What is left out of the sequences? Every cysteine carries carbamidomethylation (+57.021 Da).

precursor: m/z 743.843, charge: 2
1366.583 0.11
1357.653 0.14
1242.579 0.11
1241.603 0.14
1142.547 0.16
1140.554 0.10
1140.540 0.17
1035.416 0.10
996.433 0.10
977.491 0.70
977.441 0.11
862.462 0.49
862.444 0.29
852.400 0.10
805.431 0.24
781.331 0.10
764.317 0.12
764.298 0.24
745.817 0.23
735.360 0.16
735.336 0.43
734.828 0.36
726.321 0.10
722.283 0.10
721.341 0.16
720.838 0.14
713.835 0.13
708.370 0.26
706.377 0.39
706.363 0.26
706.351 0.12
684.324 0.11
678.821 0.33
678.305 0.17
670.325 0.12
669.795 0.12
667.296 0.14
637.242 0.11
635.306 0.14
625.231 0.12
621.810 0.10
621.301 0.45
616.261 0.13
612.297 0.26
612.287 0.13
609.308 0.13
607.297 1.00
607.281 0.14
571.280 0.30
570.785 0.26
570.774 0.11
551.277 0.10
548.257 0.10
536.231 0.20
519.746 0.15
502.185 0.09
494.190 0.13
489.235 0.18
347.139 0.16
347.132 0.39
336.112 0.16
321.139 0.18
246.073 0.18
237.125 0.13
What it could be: {"MNTYDGVVGSCKR": 0.99}
Modifications: only the fixed ones
Formula: C60H99N19O21S2
Calculated monoisotopic mass: 1485.6704 Da
Intensity explained: 42%
Bonds covered: 7 of 12
From protein: Crotonobetainyl-CoA reductase (NEF87_001191, A0ABY6HN16)
Identified fragments: 607.297: y5, 706.363: y6, 805.431: y7, 862.462: y8, 977.491: y9, 1140.540: y10, 570.774: y10(2+), 1241.603: y11, 621.301: y11(2+), 347.139: b3, 625.231: b5, 781.331: b7, 612.297: y11-18(2+), 764.298: b7-17, 734.828: precursor-18(2+), 735.336: precursor-17(2+), 494.190: int. NTYD

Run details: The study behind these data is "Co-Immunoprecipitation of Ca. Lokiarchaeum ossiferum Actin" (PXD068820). This sample is of Candidatus Lokiarchaeum ossiferum origin. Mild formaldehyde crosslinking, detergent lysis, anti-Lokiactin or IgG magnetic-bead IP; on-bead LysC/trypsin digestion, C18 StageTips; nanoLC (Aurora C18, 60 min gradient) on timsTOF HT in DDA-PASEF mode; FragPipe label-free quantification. Sample conditions: material: formaldehyde-crosslinked cell lysate; treatment: anti-Lokiactin antibody pull-down; extract: immunoprecipitation, on-bead digest. Enzymatic digestion was performed using trypsin. Spectrometer: timsTOF HT.